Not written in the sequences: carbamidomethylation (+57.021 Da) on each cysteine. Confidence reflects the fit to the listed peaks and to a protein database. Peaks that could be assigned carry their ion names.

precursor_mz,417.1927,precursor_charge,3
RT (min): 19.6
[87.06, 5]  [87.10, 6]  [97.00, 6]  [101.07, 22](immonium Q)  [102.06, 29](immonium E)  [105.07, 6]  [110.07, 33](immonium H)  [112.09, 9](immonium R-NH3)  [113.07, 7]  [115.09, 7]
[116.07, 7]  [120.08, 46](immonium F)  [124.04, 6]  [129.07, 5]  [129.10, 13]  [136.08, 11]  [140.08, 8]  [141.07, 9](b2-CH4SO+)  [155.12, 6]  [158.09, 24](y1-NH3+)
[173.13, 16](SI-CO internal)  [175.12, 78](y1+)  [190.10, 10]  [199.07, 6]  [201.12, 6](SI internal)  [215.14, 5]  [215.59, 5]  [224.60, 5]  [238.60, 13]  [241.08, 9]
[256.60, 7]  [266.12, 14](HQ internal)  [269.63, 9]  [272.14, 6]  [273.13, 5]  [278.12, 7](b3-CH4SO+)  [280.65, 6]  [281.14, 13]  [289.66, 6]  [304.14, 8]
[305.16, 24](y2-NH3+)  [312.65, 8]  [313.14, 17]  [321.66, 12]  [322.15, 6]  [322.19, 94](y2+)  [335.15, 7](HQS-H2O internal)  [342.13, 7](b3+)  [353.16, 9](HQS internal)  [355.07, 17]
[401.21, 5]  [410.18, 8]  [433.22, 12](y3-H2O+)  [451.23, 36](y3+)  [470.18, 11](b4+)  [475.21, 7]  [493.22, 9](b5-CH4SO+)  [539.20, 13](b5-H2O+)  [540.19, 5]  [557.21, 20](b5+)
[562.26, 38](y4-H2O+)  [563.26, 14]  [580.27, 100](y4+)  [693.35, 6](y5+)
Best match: GM(ox)HQSIEEFR (0.98)
PTMs: oxidation on M2 | Elemental formula: C52H80N16O18S | Theoretical neutral mass: 1248.5557 Da | Error: +0.4 ppm | Bonds covered: 7 of 9 | Source protein: Plectin (Plec, Q9QXS1) | Position in protein: 705-714

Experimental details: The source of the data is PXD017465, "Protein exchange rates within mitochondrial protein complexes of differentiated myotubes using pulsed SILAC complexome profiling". The origin of the sample is Mus musculus. Experimental condition: strain: C2C12; material: differentiated myotubes, mitochondrial fraction; treatment: pulsed SILAC heavy arginine and lysine; time: 6 hours labelling. Digestion was done with trypsin. Spectra from Q Exactive, fragmentation method HCD.